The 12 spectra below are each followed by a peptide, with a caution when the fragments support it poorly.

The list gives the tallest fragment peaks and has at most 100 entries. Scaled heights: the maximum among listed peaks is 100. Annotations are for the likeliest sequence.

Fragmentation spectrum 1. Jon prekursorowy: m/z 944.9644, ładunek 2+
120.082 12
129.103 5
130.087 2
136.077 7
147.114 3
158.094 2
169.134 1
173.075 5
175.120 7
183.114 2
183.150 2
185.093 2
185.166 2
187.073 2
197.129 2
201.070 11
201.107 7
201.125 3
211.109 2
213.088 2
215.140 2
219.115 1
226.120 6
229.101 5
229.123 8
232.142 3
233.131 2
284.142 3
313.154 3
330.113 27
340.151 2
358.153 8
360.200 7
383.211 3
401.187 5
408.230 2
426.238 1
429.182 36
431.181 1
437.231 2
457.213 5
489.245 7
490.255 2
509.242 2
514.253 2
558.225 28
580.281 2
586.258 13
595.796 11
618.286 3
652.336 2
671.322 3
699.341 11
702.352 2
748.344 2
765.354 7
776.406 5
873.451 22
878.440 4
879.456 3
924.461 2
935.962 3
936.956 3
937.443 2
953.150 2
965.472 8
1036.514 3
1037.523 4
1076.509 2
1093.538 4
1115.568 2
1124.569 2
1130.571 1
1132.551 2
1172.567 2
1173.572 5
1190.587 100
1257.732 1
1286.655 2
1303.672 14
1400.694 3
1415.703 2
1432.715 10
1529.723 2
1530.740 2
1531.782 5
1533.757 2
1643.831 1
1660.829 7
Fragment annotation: none
Likeliest peptide: unidentified

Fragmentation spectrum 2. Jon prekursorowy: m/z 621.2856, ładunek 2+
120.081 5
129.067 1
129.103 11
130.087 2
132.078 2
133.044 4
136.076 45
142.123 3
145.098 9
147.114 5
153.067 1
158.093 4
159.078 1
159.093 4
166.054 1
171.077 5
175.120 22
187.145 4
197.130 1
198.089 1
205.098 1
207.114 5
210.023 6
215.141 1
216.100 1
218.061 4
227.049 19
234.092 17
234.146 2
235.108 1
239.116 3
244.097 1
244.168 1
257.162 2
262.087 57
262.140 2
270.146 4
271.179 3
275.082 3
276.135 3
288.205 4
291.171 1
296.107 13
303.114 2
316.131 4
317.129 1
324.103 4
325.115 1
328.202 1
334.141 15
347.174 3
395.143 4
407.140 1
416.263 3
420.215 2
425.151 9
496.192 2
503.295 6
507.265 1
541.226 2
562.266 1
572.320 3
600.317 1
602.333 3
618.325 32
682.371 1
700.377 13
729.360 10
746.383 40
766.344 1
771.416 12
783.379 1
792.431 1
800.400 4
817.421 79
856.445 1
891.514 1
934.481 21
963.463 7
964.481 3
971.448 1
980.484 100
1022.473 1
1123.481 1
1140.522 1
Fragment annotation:
175.12 → y1
288.21 → y2
416.26 → y3
503.30 → y4
618.33 → y5
746.38 → y6
817.42 → y7
980.48 → y8
1140.52 → y9
262.09 → b2
425.15 → b3
496.19 → b4
158.09 → y1-NH3
271.18 → y2-NH3
600.32 → y5-H2O
729.36 → y6-NH3
800.40 → y7-NH3
963.46 → y8-NH3
1123.48 → y9-NH3
407.14 → b3-H2O
234.09 → a2
198.09 → internal SQ-H2O
207.11 → internal YA-CO
216.10 → internal SQ
235.11 → internal YA
296.11 → internal C[Carbamidomethyl]Y-CO
324.10 → internal C[Carbamidomethyl]Y
395.14 → internal C[Carbamidomethyl]YA
133.04 → imm. C(cam)
136.08 → imm. Y
Likeliest peptide: TC[Carbamidomethyl]YAQS[Formyl]SQIR (confidence 0.90)
Precursor mass error: +4.8 ppm
Bond coverage: 9 of 9
Order not fixed by the main ion series: none

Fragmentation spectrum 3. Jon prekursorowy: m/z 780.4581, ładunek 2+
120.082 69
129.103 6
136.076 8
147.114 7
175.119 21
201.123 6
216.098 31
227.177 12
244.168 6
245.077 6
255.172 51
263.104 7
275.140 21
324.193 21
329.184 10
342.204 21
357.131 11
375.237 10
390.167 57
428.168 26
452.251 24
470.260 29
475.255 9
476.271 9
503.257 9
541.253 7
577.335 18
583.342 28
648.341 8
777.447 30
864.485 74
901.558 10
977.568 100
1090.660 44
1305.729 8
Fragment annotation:
175.12 → y1
375.24 → y3
577.34 → y5
777.45 → y7
864.49 → y8
977.57 → y9
1090.66 → y10
1305.73 → y12
255.17 → b2
342.20 → b3
470.26 → b4
583.34 → b5
324.19 → b3-H2O
452.25 → b4-H2O
227.18 → a2
201.12 → internal IS
216.10 → internal SQ
329.18 → internal ISQ
Likeliest peptide: [Formyl]-LISQIISSLTTSLR (confidence 0.85)
Precursor mass error: +5.5 ppm
Bond coverage: 9 of 13
Order not fixed by the main ion series: L1-I2, S8-L9, S12-L13

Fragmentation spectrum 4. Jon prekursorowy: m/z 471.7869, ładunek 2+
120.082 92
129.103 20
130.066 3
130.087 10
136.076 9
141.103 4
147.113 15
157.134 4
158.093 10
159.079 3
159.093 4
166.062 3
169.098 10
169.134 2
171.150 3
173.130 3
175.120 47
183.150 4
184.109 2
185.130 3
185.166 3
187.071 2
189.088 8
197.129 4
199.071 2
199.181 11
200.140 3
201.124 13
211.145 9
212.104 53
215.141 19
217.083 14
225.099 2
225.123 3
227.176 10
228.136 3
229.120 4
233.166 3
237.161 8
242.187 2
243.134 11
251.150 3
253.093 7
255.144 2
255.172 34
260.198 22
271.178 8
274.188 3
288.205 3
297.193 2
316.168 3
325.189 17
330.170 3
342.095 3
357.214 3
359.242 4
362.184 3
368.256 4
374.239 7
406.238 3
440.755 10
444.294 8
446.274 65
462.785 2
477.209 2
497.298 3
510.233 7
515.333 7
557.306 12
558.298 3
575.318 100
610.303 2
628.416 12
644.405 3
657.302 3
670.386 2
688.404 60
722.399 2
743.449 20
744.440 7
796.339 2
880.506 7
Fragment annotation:
175.12 → y1
288.21 → y2
359.24 → y3
446.27 → y4
575.32 → y5
688.40 → y6
255.17 → b2
368.26 → b3
497.30 → b4
158.09 → y1-NH3
271.18 → y2-NH3
557.31 → y5-H2O
670.39 → y6-H2O
237.16 → b2-H2O
227.18 → a2
462.79 → precursor-H2O(2+)
157.13 → internal AI-CO
159.08 → internal SA
185.13 → internal AI
189.09 → internal ES-CO
199.07 → internal ES-H2O
215.14 → internal LE-CO
217.08 → internal ES
225.12 → internal LE-H2O
243.13 → internal LE
330.17 → internal LES
Likeliest peptide: [Formyl]-ILLESAIR (confidence 0.85)
Precursor mass error: +4.9 ppm
Bond coverage: 6 of 7
Order not fixed by the main ion series: I1-L2

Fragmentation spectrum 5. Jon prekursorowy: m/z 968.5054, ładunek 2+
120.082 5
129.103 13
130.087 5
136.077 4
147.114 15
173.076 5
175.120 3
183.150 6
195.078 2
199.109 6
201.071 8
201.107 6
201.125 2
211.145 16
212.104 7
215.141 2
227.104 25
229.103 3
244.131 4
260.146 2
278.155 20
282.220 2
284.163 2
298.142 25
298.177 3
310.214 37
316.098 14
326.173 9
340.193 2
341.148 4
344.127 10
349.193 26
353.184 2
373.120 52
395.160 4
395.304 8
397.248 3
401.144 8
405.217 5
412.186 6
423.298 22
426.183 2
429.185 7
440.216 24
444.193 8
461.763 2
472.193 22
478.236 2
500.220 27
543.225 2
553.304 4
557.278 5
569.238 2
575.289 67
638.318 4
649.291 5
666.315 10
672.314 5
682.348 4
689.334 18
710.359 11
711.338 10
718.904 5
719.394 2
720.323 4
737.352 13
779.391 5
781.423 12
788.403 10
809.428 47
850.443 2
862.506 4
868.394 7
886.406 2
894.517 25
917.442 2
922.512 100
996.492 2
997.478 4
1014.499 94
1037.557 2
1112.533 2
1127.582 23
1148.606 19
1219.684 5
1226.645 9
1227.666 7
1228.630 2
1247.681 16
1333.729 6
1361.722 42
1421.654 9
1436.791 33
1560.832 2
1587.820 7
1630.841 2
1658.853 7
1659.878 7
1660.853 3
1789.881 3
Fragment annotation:
147.11 → y1
278.16 → y2
349.19 → y3
478.24 → y4
575.29 → y5
689.33 → y6
788.40 → y7
917.44 → y8
1014.50 → y9
1127.58 → y10
1226.65 → y11
1436.79 → y13
718.90 → y13(2+)
344.13 → b3
500.22 → b5
710.36 → b7
809.43 → b8
922.51 → b9
1148.61 → b11
1247.68 → b12
1361.72 → b13
1587.82 → b15
1658.85 → b16
129.10 → y1-H2O
130.09 → y1-NH3
260.15 → y2-H2O
557.28 → y5-H2O
996.49 → y9-H2O
997.48 → y9-NH3
229.10 → b2-H2O
894.52 → a9
1219.68 → a12
1333.73 → a13
183.15 → internal PL-CO
199.11 → internal PE-CO
211.15 → internal PL
212.10 → internal NP
227.10 → internal PE
298.14 → internal PEA
310.21 → internal VPL
326.17 → internal PEV
341.15 → internal NPE
353.18 → internal VD[Dehydrated]GV
412.19 → internal NPEA
423.30 → internal PLVI
429.19 → internal PEAM
440.22 → internal PEVN
666.32 → internal PEVNPE
Likeliest peptide: M[Oxidation]VD[Dehydrated]GVPLVIPEVNPEAMK (confidence 0.80)

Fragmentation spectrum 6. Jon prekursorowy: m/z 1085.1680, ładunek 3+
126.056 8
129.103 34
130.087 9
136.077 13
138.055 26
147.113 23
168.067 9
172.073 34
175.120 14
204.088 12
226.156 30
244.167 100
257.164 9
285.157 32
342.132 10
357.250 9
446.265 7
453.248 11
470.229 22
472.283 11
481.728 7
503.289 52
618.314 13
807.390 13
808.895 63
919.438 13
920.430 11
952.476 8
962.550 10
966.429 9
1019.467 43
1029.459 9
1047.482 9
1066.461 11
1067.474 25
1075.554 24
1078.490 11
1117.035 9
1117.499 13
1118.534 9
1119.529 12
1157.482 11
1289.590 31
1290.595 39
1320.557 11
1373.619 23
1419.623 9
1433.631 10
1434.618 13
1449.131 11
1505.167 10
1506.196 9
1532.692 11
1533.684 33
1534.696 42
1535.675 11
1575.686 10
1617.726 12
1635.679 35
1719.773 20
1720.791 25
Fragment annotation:
147.11 → y1
244.17 → y2
357.25 → y3
472.28 → y4
807.39 → y7
1019.47 → y9
808.90 → y14(2+)
1449.13 → y24(2+)
966.43 → y24(3+)
226.16 → b2
470.23 → b4
1157.48 → b9
1320.56 → b10
1433.63 → b11
1635.68 → b13
129.10 → y1-H2O
130.09 → y1-NH3
1289.59 → y22-H2O(2+)
1505.17 → y25-NH3(2+)
1078.49 → precursor-H2O(3+)
342.13 → internal PED
136.08 → imm. Y
Likeliest peptide: KPEDWDEQEYISDPEDKKPDGYDDIPK as its M+2 isotope (confidence 0.98)
Bond coverage: 13 of 26
Order not fixed by the main ion series: K1-P2, W5-E9, S12-D13, P14-K18, P19-D20, G21-D23

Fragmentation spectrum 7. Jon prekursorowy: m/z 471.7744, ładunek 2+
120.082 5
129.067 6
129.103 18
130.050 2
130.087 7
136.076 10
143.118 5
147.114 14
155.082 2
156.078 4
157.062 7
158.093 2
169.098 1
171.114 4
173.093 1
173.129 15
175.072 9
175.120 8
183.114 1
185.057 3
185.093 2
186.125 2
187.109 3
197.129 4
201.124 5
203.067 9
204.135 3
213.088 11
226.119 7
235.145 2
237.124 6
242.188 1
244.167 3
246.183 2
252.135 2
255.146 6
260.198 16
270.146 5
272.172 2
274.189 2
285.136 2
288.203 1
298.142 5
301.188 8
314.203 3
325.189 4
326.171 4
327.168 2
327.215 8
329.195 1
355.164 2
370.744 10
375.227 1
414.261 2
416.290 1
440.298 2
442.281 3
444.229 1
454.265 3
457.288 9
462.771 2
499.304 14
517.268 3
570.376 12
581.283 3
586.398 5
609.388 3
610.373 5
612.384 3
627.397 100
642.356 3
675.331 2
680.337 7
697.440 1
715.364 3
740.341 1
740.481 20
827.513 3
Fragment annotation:
147.11 → y1
204.14 → y2
301.19 → y3
457.29 → y4
570.38 → y5
627.40 → y6
314.20 → y6(2+)
740.48 → y7
370.74 → y7(2+)
827.51 → y8
414.26 → y8(2+)
203.07 → b2
642.36 → b6
129.10 → y1-H2O
130.09 → y1-NH3
186.13 → y2-H2O
187.11 → y2-NH3
610.37 → y6-NH3
185.06 → b2-H2O
298.14 → b3-H2O
355.16 → b4-H2O
175.07 → a2
462.77 → precursor-H2O(2+)
143.12 → internal IG-CO
155.08 → internal PG
171.11 → internal IG
173.13 → internal SI-CO
183.11 → internal SI-H2O
201.12 → internal SI
327.22 → internal GIR
440.30 → internal IGIR
Likeliest peptide: N[Deamidated]SIGIRPGK (confidence 0.99)
Precursor mass error: +5.1 ppm
Bond coverage: 8 of 8
Order not fixed by the main ion series: none

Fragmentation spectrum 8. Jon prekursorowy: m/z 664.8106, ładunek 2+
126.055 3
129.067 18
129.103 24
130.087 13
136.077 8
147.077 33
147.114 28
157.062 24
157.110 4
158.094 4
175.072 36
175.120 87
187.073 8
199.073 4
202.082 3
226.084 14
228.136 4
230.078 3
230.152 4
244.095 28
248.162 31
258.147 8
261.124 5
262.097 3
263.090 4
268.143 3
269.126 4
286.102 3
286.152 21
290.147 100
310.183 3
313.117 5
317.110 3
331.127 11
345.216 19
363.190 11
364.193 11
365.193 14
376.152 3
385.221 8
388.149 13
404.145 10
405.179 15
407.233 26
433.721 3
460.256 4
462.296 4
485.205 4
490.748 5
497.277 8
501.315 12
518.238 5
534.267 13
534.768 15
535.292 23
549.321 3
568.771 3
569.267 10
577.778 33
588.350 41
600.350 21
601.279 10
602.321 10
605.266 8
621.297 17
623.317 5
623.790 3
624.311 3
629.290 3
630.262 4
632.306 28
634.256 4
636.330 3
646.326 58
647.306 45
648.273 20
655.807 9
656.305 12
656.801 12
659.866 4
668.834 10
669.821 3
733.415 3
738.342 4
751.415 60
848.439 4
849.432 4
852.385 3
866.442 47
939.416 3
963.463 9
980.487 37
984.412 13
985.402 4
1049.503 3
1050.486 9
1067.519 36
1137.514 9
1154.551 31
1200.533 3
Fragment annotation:
147.11 → y1
248.16 → y2
345.22 → y3
501.32 → y4
588.35 → y5
751.42 → y6
866.44 → y7
433.72 → y7(2+)
980.49 → y8
490.75 → y8(2+)
1067.52 → y9
534.27 → y9(2+)
1154.55 → y10
577.78 → y10(2+)
621.30 → y11(2+)
175.07 → b2
984.41 → b9
129.10 → y1-H2O
130.09 → y1-NH3
230.15 → y2-H2O
848.44 → y7-H2O
963.46 → y8-NH3
1049.50 → y9-H2O
1050.49 → y9-NH3
568.77 → y10-H2O(2+)
569.27 → y10-NH3(2+)
157.06 → b2-H2O
244.10 → b3-H2O
331.13 → b4-H2O
147.08 → a2
655.81 → precursor-H2O(2+)
656.31 → precursor-NH3(2+)
202.08 → internal SN
230.08 → internal ND
317.11 → internal SND
376.15 → internal SSSN
404.15 → internal SSND
136.08 → imm. Y
534.77 → y9(2+) isotope
656.80 → precursor-NH3(2+) isotope
Likeliest peptide: SSSSNDYSRPTK (confidence 0.99)
Precursor mass error: +4.7 ppm
Bond coverage: 11 of 11
Specificity: one end was not made by the enzyme
Order not fixed by the main ion series: none

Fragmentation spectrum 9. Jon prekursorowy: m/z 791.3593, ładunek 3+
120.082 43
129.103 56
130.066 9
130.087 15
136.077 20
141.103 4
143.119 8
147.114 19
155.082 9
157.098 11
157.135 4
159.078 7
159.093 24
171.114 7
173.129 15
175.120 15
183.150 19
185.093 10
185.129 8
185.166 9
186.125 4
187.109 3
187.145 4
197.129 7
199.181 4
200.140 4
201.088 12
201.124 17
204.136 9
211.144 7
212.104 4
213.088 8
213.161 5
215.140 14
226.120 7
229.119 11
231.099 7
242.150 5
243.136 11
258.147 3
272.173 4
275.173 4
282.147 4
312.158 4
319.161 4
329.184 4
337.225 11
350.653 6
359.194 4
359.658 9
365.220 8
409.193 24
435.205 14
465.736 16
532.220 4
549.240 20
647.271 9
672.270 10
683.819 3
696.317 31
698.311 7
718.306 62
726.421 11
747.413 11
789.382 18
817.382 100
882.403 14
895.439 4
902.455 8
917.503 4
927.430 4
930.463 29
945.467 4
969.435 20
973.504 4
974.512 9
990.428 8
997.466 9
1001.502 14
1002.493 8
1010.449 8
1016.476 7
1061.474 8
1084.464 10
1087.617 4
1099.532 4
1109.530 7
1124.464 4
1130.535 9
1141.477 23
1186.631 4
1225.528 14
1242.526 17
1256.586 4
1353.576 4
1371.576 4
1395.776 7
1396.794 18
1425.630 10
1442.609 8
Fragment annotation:
147.11 → y1
275.17 → y2
435.21 → y3
549.24 → y4
696.32 → y5
882.40 → y6
969.44 → y7
1084.46 → y8
1141.48 → y9
1242.53 → y10
1371.58 → y11
1442.61 → y12
647.27 → b6
718.31 → b7
817.38 → b8
930.46 → b9
1001.50 → b10
1130.54 → b11
129.10 → y1-H2O
130.09 → y1-NH3
258.15 → y2-NH3
532.22 → y4-NH3
1124.46 → y9-NH3
1353.58 → y11-H2O
197.13 → b2-CH4SO
789.38 → a8
973.50 → a10
143.12 → internal AV-CO
157.14 → internal IA-CO
159.08 → internal TG
171.11 → internal AV
173.13 → internal LS-CO
185.09 → internal E[Dehydrated]T-CO
185.13 → internal IA
185.17 → internal VI-CO
201.09 → internal AE
201.12 → internal LS
213.09 → internal E[Dehydrated]T
213.16 → internal VI
231.10 → internal ET
120.08 → imm. F
159.09 → imm. W
Likeliest peptide: M[Oxidation]LSSE[Dehydrated]TAVIAETGDSWFNC[Carbamidomethyl]QK (confidence 0.25) / M[Oxidation]LS[Dehydrated]SETAVIAETGDSWFNC[Carbamidomethyl]QK (confidence 0.20) / M[Oxidation]LSS[Dehydrated]ETAVIAETGDSWFNC[Carbamidomethyl]QK (confidence 0.20) / M[Oxidation]LSSET[Dehydrated]AVIAETGDSWFNC[Carbamidomethyl]QK (confidence 0.20)

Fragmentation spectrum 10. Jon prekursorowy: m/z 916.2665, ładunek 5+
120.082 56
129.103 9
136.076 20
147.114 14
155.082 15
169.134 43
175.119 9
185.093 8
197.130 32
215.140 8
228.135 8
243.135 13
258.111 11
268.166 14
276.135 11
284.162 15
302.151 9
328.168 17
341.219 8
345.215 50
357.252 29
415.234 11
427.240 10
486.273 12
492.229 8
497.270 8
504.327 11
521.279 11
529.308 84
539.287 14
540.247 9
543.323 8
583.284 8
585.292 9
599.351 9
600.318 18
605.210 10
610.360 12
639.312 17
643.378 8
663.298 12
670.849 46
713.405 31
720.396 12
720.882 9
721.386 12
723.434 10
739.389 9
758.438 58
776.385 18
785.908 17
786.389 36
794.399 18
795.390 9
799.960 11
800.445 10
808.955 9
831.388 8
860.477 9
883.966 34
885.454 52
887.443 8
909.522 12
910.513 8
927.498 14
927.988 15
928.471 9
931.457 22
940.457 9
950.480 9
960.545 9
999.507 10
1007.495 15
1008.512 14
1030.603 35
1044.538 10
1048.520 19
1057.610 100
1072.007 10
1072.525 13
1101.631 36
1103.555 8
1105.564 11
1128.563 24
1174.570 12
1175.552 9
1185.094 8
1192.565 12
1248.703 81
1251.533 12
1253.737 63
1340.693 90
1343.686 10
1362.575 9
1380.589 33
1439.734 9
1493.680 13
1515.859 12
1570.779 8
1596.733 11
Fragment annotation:
175.12 → y1
794.40 → y6
931.46 → y7
1044.54 → y8
1340.69 → y11
670.85 → y11(2+)
1439.73 → y12
1570.78 → y13
785.91 → y13(2+)
883.97 → y15(2+)
1007.50 → y17(2+)
1072.01 → y18(2+)
1128.56 → y19(2+)
1185.09 → y20(2+)
540.25 → b5
639.31 → b6
786.39 → b7
885.45 → b8
1048.52 → b9
1192.57 → b11
1596.73 → b14
940.46 → b17(2+)
1103.56 → b20(2+)
1174.57 → b11-H2O
268.17 → internal VPA
284.16 → internal PSV
328.17 → internal PVM
341.22 → internal NLI
427.24 → internal PVMV
497.27 → internal PSVVN
610.36 → internal PSVVNL
120.08 → imm. F
136.08 → imm. Y
Likeliest peptide: SLSHDVFVYGSFQEPSVVNLILEC[Carbamidomethyl]SPVMVPAQLHGYHVYR as its M+3 isotope (confidence 0.98)
Bond coverage: 20 of 39
Order not fixed by the main ion series: S1-D5, G10-S11, F12-E14, P15-V17, V18-L20, C24-S25, P26-V27, P30-Q32, G35-Y39

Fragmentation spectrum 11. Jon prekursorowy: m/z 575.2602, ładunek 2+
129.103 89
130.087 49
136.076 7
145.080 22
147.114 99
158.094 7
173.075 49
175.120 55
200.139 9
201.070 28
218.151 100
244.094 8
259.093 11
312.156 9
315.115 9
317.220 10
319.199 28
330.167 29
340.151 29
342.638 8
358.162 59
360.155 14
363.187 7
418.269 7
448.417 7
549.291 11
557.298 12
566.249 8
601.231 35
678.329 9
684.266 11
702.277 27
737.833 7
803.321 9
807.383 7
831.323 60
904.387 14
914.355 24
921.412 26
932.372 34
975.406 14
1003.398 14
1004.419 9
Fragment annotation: none
Likeliest peptide: unidentified

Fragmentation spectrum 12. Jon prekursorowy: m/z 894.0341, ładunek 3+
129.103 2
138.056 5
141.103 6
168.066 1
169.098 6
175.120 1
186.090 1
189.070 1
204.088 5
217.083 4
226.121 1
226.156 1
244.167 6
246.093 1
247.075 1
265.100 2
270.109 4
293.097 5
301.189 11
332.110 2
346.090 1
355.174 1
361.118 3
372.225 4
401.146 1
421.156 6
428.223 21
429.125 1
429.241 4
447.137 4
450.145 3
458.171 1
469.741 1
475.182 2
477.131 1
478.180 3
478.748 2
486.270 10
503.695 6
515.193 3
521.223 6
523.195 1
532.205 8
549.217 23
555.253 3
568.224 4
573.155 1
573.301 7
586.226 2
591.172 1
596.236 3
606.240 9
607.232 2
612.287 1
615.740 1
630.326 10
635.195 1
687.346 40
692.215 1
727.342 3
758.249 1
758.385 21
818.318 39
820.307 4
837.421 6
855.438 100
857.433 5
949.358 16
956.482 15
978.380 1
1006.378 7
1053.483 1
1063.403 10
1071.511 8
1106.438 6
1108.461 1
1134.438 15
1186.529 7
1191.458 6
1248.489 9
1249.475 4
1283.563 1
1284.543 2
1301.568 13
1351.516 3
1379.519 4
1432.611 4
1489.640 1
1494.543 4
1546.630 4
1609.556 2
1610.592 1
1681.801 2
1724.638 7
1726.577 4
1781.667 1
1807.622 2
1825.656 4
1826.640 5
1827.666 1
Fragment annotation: none
Likeliest peptide: not identified

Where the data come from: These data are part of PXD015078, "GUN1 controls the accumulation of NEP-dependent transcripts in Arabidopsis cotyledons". The sample was prepared from Arabidopsis thaliana. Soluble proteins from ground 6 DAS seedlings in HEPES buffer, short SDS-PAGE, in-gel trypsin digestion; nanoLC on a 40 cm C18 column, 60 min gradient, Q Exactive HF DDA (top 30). Protein cleavage by trypsin.